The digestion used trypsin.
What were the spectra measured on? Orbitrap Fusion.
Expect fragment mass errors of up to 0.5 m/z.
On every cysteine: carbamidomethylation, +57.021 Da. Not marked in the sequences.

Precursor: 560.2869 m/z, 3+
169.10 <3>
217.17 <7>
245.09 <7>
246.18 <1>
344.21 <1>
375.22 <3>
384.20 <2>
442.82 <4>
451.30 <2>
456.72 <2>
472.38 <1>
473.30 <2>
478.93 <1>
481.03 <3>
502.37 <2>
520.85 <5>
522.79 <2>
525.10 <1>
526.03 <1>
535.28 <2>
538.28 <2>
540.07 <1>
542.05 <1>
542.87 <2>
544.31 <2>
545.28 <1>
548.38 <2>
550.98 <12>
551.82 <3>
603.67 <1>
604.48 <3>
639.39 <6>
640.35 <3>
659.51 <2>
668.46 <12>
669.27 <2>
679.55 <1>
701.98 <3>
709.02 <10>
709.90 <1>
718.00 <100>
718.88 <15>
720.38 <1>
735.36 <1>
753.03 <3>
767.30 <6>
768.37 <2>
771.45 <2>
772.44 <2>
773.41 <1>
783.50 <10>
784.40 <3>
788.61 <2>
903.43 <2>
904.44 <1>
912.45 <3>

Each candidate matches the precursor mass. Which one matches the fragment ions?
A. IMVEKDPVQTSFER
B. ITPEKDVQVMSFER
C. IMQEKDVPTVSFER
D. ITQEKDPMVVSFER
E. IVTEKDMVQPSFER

IMVEKDPVQTSFER, listed as A.

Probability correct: 0.99
Fragment ions:
m/z 718.00: y12++
m/z 668.46: y11++
m/z 783.50: y13++
m/z 709.02: y12-H2O++
m/z 245.09: b2
m/z 217.17: a2
m/z 639.39: y5
m/z 767.30: y6
m/z 520.85: b9++
m/z 753.03: b13++
m/z 912.45: b8
m/z 640.35: y5 iso1
m/z 384.20: y6++
m/z 768.37: y6 iso1